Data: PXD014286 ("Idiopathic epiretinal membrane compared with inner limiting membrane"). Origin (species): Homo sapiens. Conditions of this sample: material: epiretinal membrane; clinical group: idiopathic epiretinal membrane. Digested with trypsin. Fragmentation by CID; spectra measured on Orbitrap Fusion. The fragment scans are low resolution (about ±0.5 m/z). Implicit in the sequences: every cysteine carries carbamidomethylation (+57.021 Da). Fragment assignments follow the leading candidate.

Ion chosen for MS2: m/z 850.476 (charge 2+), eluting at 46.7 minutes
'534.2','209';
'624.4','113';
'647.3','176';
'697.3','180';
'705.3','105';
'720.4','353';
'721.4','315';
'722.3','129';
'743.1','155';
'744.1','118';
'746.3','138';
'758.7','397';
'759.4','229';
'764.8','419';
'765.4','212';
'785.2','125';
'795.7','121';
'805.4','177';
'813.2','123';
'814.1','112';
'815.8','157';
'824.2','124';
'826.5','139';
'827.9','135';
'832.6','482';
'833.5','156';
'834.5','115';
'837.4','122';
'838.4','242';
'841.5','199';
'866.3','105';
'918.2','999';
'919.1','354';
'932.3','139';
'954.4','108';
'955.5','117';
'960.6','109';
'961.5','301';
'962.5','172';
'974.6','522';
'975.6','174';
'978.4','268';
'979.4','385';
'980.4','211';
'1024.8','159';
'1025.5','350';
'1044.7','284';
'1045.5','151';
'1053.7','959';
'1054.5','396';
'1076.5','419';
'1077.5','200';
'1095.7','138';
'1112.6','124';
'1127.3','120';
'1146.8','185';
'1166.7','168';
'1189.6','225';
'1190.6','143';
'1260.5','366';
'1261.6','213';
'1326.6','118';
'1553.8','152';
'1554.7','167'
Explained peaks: 534.2 is y5+ | 647.3 is y6+ | 746.3 is y7+ | 961.5 is y9+ | 1076.5 is y10+ | 1189.6 is y11+ | 1260.5 is y12+ | 624.4 is b6+ | 826.5 is b8+ | 954.4 is b9+ | 1053.7 is b10+ | 1166.7 is b11+ | 1326.6 is b12+ | 1553.8 is b15+ | 841.5 is precursor-H2O++ | 962.5 is y9+ 13C | 1077.5 is y10+ 13C | 1190.6 is y11+ 13C | 1261.6 is y12+ 13C | 1554.7 is b15+ 13C
Match: VNLIAIDSQVLCGAVK 99%
Modifications: only the fixed ones; Monoisotopic mass: 1698.9338 Da; Cleavages seen: 10 of 15; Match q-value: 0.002; Protein: Complement C3 (C3, P01024); Species: Homo sapiens; Precursor neutral mass: 1698.937 Da; Termini: one end was not made by the enzyme